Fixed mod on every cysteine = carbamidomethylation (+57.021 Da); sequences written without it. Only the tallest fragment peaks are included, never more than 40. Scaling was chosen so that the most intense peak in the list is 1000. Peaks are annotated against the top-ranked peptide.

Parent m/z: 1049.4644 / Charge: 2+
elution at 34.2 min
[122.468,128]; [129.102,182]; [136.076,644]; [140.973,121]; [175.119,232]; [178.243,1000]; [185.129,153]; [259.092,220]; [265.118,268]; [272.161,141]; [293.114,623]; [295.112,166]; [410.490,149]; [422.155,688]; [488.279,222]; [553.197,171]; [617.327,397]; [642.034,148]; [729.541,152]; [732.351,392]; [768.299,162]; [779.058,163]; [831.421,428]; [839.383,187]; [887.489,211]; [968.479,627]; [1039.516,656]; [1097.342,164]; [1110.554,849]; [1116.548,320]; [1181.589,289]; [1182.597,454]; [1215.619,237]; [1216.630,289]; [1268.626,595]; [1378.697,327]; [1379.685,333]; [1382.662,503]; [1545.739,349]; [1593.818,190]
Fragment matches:
175.119	y1 +R
488.279	y4 +IAE
617.327	y5 +E
732.351	y6 +D
831.421	y7 +V
968.479	y8 +H
1039.516	y9 +A
1110.554	y10 +A
1181.589	y11 +A
1268.626	y12 +S
1382.662	y13 +N
1545.739	y14 +Y
293.114	b2 +YE
422.155	b3 +E
553.197	b4 +M
265.118	a2
259.092	int(EE)
295.112	int(MY)
136.076	imm. Y
First choice: YEEMYNSAAAHVDEIAER
Probability: 99%
Mods: none; Error: +1.6 ppm; Matched intensity: 61%; Cleavages seen: 14 of 17; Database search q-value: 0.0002; Order not fixed by the main ion series: Y1-E2, I15-E17
Likely interfering peptide: LASYADVYVNDAFGTAHRK, charge 2, m/z 1049.52; its peaks: b2 185.129, b3 272.161, y8 887.489, y10 1116.548, y11 1215.619

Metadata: Sample origin: Prevotella intermedia ATCC 25611 = DSM 20706. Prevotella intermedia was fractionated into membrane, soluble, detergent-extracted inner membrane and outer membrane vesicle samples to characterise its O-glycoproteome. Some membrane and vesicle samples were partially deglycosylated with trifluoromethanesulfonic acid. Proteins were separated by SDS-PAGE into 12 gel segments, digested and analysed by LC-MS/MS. The sample: strain: ATCC 25611. The digestion used trypsin. Instrument = Orbitrap Fusion Lumos; fragmentation = HCD.